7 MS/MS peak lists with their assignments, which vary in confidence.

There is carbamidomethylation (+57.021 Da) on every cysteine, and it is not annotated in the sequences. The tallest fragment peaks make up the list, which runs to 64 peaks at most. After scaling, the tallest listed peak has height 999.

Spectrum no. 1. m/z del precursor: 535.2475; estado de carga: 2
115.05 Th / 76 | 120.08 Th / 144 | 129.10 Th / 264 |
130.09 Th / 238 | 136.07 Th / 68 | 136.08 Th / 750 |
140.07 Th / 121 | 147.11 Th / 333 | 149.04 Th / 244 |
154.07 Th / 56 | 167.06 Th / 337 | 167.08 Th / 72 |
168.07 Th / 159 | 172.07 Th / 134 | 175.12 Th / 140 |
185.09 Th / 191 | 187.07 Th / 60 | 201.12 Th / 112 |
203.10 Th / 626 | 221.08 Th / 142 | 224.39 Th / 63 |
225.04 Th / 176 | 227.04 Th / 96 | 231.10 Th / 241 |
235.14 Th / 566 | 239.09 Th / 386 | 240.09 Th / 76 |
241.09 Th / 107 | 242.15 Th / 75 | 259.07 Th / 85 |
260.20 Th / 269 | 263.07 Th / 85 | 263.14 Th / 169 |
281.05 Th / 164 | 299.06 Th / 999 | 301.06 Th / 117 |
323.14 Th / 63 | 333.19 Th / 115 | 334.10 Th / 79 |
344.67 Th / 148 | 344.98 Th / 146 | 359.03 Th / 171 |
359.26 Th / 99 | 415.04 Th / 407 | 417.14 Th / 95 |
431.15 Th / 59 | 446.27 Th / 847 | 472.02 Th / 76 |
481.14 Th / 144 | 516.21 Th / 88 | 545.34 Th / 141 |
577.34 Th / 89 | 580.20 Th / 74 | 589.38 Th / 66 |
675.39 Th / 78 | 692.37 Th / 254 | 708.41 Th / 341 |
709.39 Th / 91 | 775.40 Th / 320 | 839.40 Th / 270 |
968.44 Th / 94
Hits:
1. TEM(ox)DW(diox)VLK, 90%
Precursor error: +0.6 ppm
Matched intensity: 26%
Bond coverage: 7 of 7
Neutral mass: 1068.480 Da
What each peak is:
147.11: y1
260.20: y2
359.26: y3
577.34: y4
692.37: y5
839.40: y6
968.44: y7
231.10: b2
129.10: y1-H2O
130.09: y1-NH3
775.40: y6-CH4SO
203.10: a2
481.14: int M(ox)DW(diox)

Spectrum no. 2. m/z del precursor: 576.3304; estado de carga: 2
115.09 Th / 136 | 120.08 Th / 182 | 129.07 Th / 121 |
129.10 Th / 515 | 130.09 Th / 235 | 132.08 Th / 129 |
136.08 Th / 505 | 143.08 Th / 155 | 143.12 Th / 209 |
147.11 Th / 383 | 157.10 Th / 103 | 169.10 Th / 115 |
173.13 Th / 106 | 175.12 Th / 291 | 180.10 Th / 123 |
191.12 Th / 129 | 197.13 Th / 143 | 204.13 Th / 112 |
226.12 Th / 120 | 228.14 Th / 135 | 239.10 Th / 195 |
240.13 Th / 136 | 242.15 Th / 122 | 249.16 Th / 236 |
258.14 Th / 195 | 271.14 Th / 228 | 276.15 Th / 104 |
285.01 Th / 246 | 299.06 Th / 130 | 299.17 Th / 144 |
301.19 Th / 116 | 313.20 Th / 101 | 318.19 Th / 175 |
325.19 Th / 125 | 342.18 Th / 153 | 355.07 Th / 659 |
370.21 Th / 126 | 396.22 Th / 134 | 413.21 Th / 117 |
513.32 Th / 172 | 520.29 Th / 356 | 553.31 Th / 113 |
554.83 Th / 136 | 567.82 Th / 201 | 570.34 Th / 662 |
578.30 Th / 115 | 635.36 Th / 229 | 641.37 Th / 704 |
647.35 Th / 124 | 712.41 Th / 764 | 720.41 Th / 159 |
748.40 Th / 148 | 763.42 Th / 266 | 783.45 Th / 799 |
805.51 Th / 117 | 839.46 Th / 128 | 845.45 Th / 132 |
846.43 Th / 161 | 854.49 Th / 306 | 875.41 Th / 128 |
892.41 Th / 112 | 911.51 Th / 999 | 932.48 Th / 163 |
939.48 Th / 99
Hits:
1. (carb)-RLPPQQIEK, 35%
Neutral mass: 1150.646 Da
What each peak is:
147.11: y1
276.15: y2
839.46: y7
313.20: b2
635.36: b5
318.19: b5²⁺
763.42: b6
129.10: y1-H2O
130.09: y1-NH3
258.14: y2-H2O
567.82: prec-NH3²⁺

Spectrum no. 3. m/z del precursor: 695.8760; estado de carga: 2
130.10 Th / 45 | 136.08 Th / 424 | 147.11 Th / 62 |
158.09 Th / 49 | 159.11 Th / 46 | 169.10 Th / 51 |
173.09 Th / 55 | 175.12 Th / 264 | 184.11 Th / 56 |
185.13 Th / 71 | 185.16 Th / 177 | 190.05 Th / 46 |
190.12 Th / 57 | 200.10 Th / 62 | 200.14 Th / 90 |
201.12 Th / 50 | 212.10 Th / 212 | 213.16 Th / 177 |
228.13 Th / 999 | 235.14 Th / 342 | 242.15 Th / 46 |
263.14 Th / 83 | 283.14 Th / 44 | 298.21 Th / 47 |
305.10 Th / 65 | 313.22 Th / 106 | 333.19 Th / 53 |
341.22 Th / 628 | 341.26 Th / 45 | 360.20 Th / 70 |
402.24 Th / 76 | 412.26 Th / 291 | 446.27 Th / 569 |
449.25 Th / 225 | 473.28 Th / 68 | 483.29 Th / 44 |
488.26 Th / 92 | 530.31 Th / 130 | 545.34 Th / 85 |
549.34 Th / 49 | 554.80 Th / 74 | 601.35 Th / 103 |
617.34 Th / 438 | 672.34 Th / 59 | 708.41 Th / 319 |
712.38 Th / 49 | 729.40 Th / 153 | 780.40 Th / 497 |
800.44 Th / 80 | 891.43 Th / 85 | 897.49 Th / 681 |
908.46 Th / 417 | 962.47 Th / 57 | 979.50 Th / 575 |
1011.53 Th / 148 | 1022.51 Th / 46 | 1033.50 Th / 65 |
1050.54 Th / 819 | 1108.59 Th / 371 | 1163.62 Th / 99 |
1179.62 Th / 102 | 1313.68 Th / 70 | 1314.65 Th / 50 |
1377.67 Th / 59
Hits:
1. (carb)-ALIAAQYSGAQVR, 85%
Precursor error: +0.7 ppm
Matched intensity: 55%
Bond coverage: 10 of 12
Neutral mass: 1389.737 Da
What each peak is:
175.12: y1
402.24: y3
473.28: y4
530.31: y5
617.34: y6
780.40: y7
908.46: y8
979.50: y9
1050.54: y10
1163.62: y11
228.13: b2
341.22: b3
412.26: b4
483.29: b5
158.09: y1-NH3
891.43: y8-NH3
962.47: y9-NH3
1033.50: y10-NH3
200.14: a2
313.22: a3
185.13: int IA
200.10: int AQ
298.21: int LIA
136.08: Y immonium

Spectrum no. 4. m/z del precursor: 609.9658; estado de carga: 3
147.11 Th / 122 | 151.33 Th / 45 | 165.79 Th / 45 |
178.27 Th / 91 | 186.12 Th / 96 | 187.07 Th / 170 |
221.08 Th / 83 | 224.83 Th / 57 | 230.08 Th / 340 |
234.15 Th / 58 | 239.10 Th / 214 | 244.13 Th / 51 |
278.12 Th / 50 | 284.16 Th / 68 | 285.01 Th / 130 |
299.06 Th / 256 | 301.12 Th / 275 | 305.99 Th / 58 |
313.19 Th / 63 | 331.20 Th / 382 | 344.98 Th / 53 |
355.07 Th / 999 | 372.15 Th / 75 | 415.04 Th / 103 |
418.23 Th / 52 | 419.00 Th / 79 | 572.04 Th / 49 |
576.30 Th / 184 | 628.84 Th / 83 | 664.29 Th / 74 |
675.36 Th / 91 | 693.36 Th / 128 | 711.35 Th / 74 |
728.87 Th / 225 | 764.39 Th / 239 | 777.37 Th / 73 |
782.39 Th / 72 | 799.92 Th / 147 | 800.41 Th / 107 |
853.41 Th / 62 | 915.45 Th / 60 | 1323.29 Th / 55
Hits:
1. (carb)-GEAAAERPGEAAVASSPSK, 85%
Precursor error: -0.2 ppm
Matched intensity: 49%
Bond coverage: 11 of 18
Neutral mass: 1826.876 Da
What each peak is:
147.11: y1
234.15: y2
331.20: y3
418.23: y4
576.30: y6
675.36: y7
628.84: y13²⁺
693.36: y14²⁺
728.87: y15²⁺
764.39: y16²⁺
799.92: y17²⁺
230.08: b2
301.12: b3
372.15: b4
313.19: y3-H2O
244.13: y5-H2O²⁺
800.41: y9-NH3
187.07: int GE

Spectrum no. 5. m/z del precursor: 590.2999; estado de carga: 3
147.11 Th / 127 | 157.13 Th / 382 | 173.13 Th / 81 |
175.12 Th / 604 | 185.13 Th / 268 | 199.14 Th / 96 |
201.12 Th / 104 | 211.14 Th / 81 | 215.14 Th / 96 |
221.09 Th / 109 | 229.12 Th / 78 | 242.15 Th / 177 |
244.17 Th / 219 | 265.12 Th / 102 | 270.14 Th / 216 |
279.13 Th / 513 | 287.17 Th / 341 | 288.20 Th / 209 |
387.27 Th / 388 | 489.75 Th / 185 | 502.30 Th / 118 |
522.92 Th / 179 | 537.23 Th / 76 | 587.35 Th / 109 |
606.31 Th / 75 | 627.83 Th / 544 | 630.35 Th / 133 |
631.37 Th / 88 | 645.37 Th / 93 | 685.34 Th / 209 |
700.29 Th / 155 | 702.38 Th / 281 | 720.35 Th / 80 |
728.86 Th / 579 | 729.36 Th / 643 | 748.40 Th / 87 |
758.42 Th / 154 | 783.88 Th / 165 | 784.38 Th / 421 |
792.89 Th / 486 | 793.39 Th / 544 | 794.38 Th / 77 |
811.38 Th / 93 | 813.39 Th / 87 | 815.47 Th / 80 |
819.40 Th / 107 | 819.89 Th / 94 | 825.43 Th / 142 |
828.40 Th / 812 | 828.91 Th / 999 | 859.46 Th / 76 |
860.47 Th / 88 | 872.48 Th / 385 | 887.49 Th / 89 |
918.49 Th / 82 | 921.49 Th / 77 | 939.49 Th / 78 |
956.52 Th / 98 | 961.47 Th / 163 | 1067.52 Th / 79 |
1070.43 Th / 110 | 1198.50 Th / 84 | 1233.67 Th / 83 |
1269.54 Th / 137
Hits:
1. IAQSDYIPTQQDVLR with a sodium ion in place of a proton (+21.982 Da); the site is not settled, 90%
Neutral mass: 1767.878 Da
What each peak is:
175.12: y1
288.20: y2
387.27: y3
502.30: y4
630.35: y5
758.42: y6
859.46: y7
956.52: y8
685.34: y11²⁺
728.86: y12²⁺
792.89: y13²⁺
828.40: y14²⁺
185.13: b2
537.23: b5
700.29: b6
939.49: y8-NH3
720.35: y12-NH3²⁺
783.88: y13-H2O²⁺
784.38: y13-NH3²⁺
819.40: y14-H2O²⁺
819.89: y14-NH3²⁺
157.13: a2
211.14: int IP
729.36: y12²⁺ 13C
793.39: y13²⁺ 13C
828.91: y14²⁺ 13C

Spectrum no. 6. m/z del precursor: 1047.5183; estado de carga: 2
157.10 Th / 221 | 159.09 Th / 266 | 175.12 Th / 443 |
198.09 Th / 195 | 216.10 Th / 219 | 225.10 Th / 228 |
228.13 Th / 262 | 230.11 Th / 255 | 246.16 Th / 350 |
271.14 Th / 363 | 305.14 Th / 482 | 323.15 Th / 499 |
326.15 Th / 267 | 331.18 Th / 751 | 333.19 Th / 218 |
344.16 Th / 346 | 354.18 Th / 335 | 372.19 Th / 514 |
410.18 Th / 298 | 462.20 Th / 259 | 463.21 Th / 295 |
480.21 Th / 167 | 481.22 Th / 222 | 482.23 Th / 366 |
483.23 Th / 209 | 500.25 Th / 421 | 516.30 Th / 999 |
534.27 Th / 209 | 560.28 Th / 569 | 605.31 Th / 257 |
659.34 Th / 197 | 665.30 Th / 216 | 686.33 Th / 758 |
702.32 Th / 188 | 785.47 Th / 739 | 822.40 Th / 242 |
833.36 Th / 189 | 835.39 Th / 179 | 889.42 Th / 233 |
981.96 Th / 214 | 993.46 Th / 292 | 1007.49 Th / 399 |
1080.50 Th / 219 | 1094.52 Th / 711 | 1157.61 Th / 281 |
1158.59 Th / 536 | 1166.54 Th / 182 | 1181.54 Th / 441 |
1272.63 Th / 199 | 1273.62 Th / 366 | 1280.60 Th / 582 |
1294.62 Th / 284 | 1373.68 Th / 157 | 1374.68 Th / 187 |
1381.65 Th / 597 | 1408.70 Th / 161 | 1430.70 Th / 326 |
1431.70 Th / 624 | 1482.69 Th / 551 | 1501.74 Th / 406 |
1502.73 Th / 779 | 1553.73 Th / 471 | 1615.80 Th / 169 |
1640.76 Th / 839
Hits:
1. ATGSYIAGTNGNSN(deam)GLVPMLR, 90%
Precursor error: +0.4 ppm
Matched intensity: 24%
Bond coverage: 11 of 20
Neutral mass: 2093.022 Da
What each peak is:
175.12: y1
516.30: y4
785.47: y7
1158.59: y11
1272.63: y12
1373.68: y13
1430.70: y14
1501.74: y15
230.11: b3
480.21: b5
822.40: b9
993.46: b11
462.20: b5-H2O
344.16: int AGTN
1374.68: y13 13C

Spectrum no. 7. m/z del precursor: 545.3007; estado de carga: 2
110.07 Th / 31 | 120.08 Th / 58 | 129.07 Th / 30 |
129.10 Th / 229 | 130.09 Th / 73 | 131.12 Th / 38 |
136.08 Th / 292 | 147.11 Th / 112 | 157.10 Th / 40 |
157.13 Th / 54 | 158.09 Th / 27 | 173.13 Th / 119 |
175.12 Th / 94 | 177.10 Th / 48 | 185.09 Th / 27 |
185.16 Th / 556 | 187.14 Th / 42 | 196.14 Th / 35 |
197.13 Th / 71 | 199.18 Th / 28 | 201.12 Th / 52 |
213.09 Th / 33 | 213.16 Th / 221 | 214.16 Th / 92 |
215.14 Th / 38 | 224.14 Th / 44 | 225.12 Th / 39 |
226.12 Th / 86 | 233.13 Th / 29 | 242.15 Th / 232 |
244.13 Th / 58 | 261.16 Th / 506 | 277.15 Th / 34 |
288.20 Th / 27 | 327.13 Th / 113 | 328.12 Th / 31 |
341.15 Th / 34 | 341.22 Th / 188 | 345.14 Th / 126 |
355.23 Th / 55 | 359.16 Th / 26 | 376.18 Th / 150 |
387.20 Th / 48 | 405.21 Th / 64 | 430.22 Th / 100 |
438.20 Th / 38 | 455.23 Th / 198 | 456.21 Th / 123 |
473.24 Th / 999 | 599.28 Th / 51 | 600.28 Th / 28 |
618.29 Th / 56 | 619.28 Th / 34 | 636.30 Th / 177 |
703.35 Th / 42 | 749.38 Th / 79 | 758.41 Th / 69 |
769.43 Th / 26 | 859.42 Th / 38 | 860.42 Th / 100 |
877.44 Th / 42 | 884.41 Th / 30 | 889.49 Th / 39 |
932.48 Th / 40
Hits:
1. VLQLYPN(deam)NK, 95%
2. VLQLYPNN(deam)K, 5%
Precursor error: +0.2 ppm
Matched intensity: 72%
Bond coverage: 7 of 8
Neutral mass: 1088.587 Da
What each peak is, taking the likeliest candidate:
147.11: y1
261.16: y2
376.18: y3
473.24: y4
636.30: y5
749.38: y6
877.44: y7
213.16: b2
341.22: b3
129.10: y1-H2O
130.09: y1-NH3
244.13: y2-NH3
359.16: y3-NH3
455.23: y4-H2O
456.21: y4-NH3
860.42: y7-NH3
185.16: a2
185.09: int PN(deam)-CO
213.09: int PN(deam)
214.16: int LQ-CO
242.15: int LQ
277.15: int LY
327.13: int PN(deam)N
355.23: int LQL
405.21: int QLY
136.08: Y immonium

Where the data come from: Sample organism: Homo sapiens. The sample: strain: OSU-CLL; material: cells; treatment: alkyne-tagged analog 19; time: 2 h; extract: click-chemistry biotin azide streptavidin pull-down, tryptic digest. Digestion protease: trypsin. Measured on Orbitrap Fusion Lumos (HCD).